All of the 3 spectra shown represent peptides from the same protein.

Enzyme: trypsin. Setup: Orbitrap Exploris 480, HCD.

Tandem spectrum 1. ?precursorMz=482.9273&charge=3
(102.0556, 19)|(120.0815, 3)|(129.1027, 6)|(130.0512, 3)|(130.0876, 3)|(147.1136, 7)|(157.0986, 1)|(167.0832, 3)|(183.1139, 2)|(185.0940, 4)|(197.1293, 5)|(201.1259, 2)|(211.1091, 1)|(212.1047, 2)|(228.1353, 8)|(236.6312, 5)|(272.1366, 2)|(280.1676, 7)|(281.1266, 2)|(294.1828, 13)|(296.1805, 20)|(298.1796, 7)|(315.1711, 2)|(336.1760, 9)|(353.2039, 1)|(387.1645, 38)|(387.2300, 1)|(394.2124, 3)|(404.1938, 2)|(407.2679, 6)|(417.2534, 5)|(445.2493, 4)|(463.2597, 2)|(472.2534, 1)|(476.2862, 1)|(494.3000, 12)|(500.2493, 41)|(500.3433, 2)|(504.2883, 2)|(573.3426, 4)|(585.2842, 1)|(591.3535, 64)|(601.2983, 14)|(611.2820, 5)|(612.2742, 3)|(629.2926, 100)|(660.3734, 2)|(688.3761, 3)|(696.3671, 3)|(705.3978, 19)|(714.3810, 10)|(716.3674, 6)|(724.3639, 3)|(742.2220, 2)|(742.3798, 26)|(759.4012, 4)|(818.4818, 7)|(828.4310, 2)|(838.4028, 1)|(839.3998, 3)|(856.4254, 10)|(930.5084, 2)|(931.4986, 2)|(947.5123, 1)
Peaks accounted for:
mz,ion
147.11,y1 +K
294.18,y2 +F
407.27,y3 +L
494.30,y4 +S
591.35,y5 +P
296.18,y5^2
705.40,y6 +N
353.20,y6^2
818.48,y7 +L
272.14,b2 +RD
387.16,b3 +D
500.25,b4 +I
629.29,b5 +E
742.38,b6 +L
856.43,b7 +N
129.10,y1-H2O
130.09,y1-NH3
476.29,y4-H2O
573.34,y5-H2O
688.38,y6-NH3
611.28,b5-H2O
724.36,b6-H2O
838.40,b7-H2O
839.40,b7-NH3
472.25,a4
601.30,a5
714.38,a6
828.43,a7
157.10,internal-PS-CO
167.08,internal-PS-H2O
183.11,internal-SL-H2O
185.09,internal-PS
201.13,internal-SL
212.10,internal-NP
228.14,internal-LN
280.17,internal-PSL-H2O
298.18,internal-PSL
445.25,internal-PSLF
102.06,immonium E
120.08,immonium F
Suggested sequence: RDDIELNPSLFK (prob. 0.99)

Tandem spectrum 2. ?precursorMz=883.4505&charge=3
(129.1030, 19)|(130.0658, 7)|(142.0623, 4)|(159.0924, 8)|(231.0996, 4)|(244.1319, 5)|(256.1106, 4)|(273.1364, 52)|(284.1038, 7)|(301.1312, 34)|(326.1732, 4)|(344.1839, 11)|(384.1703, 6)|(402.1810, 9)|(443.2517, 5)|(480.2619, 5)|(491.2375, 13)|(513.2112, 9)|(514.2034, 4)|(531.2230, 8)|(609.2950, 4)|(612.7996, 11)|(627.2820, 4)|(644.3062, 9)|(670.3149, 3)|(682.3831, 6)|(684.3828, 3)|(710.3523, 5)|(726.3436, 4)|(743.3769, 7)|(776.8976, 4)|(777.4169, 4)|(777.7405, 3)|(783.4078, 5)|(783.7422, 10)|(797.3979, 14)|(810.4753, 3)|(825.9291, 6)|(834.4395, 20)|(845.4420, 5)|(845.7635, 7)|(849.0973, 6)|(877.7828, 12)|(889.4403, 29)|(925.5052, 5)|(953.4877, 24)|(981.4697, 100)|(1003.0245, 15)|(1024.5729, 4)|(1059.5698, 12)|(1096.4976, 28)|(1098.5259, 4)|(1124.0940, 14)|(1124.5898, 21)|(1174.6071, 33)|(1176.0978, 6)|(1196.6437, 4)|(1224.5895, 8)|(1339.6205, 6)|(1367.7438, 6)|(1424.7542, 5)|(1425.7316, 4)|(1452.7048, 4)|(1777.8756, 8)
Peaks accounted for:
mz,ion
480.26,y4
609.30,y5 +E
710.35,y6 +T
981.47,y9 +PSS
491.24,y9^2
1096.50,y10 +D
1224.59,y11 +K
612.80,y11^2
1339.62,y12 +D
670.31,y12^2
1452.70,y13 +L
1777.88,y16 +PEV
889.44,y16^2
953.49,y17^2 +K
1003.02,y18^2 +V
1059.57,y19^2 +L
1124.09,y20^2 +E
1174.61,y21^2 +T
783.41,y21^3
845.44,y22^3 +W
301.13,b2 +NW
402.18,b3 +T
531.22,b4 +E
644.31,b5 +L
743.38,b6 +V
1196.64,b10
1424.75,b12 +LD
834.44,b14^2 +KD
284.10,b2-NH3
384.17,b3-H2O
513.21,b4-H2O
514.20,b4-NH3
627.28,b5-NH3
726.34,b6-NH3
825.93,b14-NH3^2
273.14,a2
877.78,precursor-NH3^3
231.10,internal-TE
244.13,internal-DK
326.17,internal-PEV
344.18,internal-TEL
443.25,internal-TELV
682.38,internal-PEVLDK
159.09,immonium W
783.74,y21^3 13C
1124.59,y20^2 13C
Suggested sequence: NWTELVKPEVLDKDPSSTETFGR (prob. 0.99)

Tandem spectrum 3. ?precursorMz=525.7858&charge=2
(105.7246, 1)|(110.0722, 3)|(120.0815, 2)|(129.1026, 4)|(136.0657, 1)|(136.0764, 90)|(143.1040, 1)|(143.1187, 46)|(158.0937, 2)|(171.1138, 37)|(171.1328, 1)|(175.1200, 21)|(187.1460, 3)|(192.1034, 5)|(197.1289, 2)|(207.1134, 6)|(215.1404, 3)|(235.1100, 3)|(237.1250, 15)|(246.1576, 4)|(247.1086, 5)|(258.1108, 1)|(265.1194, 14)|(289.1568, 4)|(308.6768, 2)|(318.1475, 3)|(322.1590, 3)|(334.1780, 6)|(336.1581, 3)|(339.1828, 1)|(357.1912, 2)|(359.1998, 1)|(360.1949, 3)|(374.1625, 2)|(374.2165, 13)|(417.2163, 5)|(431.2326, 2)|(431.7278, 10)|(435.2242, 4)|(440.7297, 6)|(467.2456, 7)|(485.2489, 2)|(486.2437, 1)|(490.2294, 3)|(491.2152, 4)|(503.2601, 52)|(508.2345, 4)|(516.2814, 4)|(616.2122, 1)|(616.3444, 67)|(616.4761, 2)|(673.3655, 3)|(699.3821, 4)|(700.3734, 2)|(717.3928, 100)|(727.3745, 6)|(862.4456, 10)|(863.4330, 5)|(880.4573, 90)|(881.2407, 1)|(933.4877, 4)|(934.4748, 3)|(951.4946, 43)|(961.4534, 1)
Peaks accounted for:
mz,ion
175.12,y1 +R
246.16,y2 +A
374.22,y3 +Q
503.26,y4 +E
616.34,y5 +I
308.68,y5^2
717.39,y6 +T
359.20,y6^2
880.46,y7 +Y
440.73,y7^2
951.49,y8 +A
171.11,b2 +VA
334.18,b3 +Y
435.22,b4 +T
158.09,y1-NH3
357.19,y3-NH3
485.25,y4-H2O
699.38,y6-H2O
700.37,y6-NH3
862.45,y7-H2O
863.43,y7-NH3
431.73,y7-H2O^2
933.49,y8-H2O
934.47,y8-NH3
467.25,y8-H2O^2
417.22,b4-H2O
143.12,a2
187.15,internal-TI-CO
197.13,internal-TI-H2O
207.11,internal-AY-CO
215.14,internal-TI
235.11,internal-AY
237.13,internal-YT-CO
247.11,internal-YT-H2O
258.11,internal-EQ
265.12,internal-YT
318.15,internal-AYT-H2O
336.16,internal-AYT
136.08,immonium Y
Suggested sequence: VAYTIEQAR (prob. 0.99)

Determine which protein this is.
DNA-directed RNA polymerase subunit alpha (rpoA, A0A4P6HMG9, Solidesulfovibrio carbinolicus).

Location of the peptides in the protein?
NWTELVKPEVLDKDPSSTETFGR (14-36), VAYTIEQAR (190-198), RDDIELNPSLFK (254-265).

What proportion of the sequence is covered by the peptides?
Covered: 44 of 347 residues = 13%.